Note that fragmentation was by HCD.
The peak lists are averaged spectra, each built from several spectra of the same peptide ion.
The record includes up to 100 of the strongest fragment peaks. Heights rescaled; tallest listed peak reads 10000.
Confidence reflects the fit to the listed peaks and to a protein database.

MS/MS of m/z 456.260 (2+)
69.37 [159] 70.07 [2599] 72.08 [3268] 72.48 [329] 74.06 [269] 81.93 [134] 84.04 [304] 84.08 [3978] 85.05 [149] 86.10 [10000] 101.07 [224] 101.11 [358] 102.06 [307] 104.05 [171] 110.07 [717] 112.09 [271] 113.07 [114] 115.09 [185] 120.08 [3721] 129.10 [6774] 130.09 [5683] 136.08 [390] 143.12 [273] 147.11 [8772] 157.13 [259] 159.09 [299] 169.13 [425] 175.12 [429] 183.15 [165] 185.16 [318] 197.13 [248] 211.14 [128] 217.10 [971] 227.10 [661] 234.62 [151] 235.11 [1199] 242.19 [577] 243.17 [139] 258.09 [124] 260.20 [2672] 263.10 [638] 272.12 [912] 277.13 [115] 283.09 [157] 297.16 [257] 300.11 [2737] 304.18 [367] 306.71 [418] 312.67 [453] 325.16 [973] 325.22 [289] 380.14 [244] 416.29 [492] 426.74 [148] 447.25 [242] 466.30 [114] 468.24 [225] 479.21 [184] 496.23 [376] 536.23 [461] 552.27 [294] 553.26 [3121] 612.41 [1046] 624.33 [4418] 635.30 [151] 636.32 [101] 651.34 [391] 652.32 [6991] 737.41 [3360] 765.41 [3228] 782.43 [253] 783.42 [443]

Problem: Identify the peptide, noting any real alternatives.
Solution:
1. C[Pyro-carbamidomethyl]RPVGVLK - 99%

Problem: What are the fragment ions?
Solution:
  147.11 y1
  260.20 y2
  416.29 y4
  612.41 y6
  306.71 y6²⁺
  300.11 b2
  496.23 b4
  553.26 b5
  277.13 b5²⁺
  652.32 b6
  765.41 b7
  129.10 y1-H2O
  130.09 y1-NH3
  242.19 y2-H2O
  243.17 y2-NH3
  283.09 b2-NH3
  380.14 b3-NH3
  479.21 b4-NH3
  536.23 b5-NH3
  635.30 b6-NH3
  272.12 a2
  468.24 a4
  624.33 a6
  737.41 a7
  447.25 precursor-H2O²⁺
  169.13 internal PV-CO
  197.13 internal PV
  466.30 internal PVGVL
  70.07 immonium P
  72.08 immonium V
  84.08 immonium K-NH3
  86.10 immonium L/I
  101.11 immonium K
  112.09 immonium R-NH3

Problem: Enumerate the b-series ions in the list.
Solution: b2, b4, b5, b6 and b7.